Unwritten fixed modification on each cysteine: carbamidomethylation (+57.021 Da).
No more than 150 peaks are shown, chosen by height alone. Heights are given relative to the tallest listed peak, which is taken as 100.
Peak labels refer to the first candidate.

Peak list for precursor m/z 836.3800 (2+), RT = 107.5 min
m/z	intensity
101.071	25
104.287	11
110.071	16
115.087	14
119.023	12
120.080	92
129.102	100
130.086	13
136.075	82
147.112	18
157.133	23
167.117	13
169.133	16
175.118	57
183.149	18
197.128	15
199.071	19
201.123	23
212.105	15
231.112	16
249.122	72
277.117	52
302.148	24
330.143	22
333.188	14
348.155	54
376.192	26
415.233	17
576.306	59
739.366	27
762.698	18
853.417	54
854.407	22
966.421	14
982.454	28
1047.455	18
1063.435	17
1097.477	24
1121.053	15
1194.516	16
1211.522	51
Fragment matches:
immonium F: 120.080
immonium Y: 136.075
y1: 175.118
int. SL: 201.123
a2: 249.122
b2: 277.117
b3-H2O: 330.143
b3: 348.155
y3: 376.192
y5: 576.306
y6: 739.366
y7: 853.417
y8: 982.454
y9: 1097.477
y10-NH3: 1194.516
y10: 1211.522
Assignment: EFALNN[Deamidated]ENYSLSNR
Confidence: good, 90%
Alternatives: none
Molecular formula: C71H106N20O27; Precursor mass error: -4.9 ppm

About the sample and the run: The sample comes from Homo sapiens. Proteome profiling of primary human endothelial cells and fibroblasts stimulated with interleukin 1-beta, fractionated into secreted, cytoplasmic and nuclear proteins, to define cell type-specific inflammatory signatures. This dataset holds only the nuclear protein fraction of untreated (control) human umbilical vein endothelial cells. Recorded for this sample: strain: primary human umbilical vein endothelial cells (HUVEC); material: cells; extract: nuclear protein fraction; treatment: untreated control; method: Q Exactive, data-dependent label-free. Protease: trypsin. Fragmented using HCD.